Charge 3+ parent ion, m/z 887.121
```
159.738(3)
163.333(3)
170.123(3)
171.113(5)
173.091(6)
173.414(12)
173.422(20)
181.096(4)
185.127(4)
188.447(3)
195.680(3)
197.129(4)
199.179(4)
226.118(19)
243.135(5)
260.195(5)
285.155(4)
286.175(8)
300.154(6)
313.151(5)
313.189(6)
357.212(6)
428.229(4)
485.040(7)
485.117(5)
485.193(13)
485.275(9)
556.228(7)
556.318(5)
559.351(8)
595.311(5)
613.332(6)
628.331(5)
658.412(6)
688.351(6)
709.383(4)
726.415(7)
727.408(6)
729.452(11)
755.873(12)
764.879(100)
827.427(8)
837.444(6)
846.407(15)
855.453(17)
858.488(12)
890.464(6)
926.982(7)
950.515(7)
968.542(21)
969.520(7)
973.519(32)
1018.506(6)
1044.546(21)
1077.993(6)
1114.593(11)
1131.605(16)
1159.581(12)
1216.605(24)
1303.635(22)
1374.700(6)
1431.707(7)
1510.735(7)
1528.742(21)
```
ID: TALAQAGIELYPGASGN(deam)ADEAVDALLK
Confidence: secure
Calculated mass: 2658.3388 Da; Share of listed intensity explained: 75%; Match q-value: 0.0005; Source protein: Dinitrogenase iron-molybdenum cofactor biosynthesis protein (ABID13_003980, A0AA41FDY8); Location: 71-97; Taxon: Enterocloster citroniae; Neutral mass: 2658.341 Da; Stretches of unproven order: T1-A2, G13-A14, D23-L25, L26-K27
Fragment annotation:
mz,ion
171.113,int(GI)
173.091,b_2+
185.127,int(AL)
226.118,int(PGA)
243.135,int(IE)
260.195,y_2+
286.175,b_3+
300.154,int(GIE)
313.151,int(PGAS)
313.189,int(LAQ)
357.212,b_4+
485.275,b_5+
556.318,b_6+
559.351,y_5+
595.311,b_7-H2O+
613.332,b_7+
658.412,y_6+
709.383,b_8-NH3+
726.415,b_8+
729.452,y_7+
755.873,y_16-H2O++
764.879,y_16++
837.444,b_9-H2O+
846.407,y_17++
855.453,b_9+
858.488,y_8+
950.515,b_10-H2O+
968.542,b_10+
973.519,y_9+
1044.546,y_10+
1114.593,b_11-NH3+
1131.605,b_11+
1159.581,y_11+
1216.605,y_12+
1303.635,y_13+
1431.707,y_15+
1510.735,y_16-H2O+
1528.742,y_16+

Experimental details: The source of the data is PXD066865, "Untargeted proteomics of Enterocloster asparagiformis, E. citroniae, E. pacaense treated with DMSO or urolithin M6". Conditions of this sample: material: cell lysate; treatment: vehicle (DMSO); time: 4 h. The proteins underwent trypsin digestion. The experiment used Orbitrap Fusion as its mass spectrometer.